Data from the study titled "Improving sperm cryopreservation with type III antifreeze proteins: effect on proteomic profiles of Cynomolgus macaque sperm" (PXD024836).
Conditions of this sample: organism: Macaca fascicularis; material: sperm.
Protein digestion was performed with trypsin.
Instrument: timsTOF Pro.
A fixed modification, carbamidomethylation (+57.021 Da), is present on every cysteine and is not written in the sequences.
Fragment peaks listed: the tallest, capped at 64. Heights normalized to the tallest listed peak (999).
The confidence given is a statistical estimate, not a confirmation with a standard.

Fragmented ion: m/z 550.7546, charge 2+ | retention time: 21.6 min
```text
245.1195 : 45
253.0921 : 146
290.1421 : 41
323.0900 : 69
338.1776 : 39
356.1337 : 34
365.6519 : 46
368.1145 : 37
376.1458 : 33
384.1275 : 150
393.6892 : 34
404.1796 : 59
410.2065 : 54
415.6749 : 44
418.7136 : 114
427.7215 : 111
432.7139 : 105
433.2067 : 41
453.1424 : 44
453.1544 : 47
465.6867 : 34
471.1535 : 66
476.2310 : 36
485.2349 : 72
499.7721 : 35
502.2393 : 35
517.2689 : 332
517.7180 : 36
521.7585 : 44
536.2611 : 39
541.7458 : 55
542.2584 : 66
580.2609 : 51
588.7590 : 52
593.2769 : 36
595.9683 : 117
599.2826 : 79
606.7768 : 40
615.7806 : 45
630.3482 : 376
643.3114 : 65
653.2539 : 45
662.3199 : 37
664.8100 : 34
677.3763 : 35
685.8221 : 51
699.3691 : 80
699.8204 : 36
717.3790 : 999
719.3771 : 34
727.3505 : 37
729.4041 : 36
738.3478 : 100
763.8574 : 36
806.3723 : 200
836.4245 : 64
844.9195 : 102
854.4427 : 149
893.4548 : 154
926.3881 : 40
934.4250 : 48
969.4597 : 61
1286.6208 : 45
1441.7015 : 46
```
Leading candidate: MDHSILNDR, 0.99
Formula: C44H73N15O16S
Monoisotopic mass: 1099.5080 Da
Cleavages seen: 8 of 8
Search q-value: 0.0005
Order not shown by the fragments: none
Fragment assignments: 253.0921 is internal DH; 290.1421 is y2; 338.1776 is internal HSI; 356.1337 is a3; 384.1275 is b3; 404.1796 is y3; 418.7136 is y7-18^2; 427.7215 is y7^2; 471.1535 is b4; 476.2310 is y8-18^2; 485.2349 is y8^2; 517.2689 is y4; 541.7458 is parent-18^2; 630.3482 is y5; 699.3691 is y6-18; 717.3790 is y6; 836.4245 is y7-18; 854.4427 is y7; 926.3881 is b8; 969.4597 is y8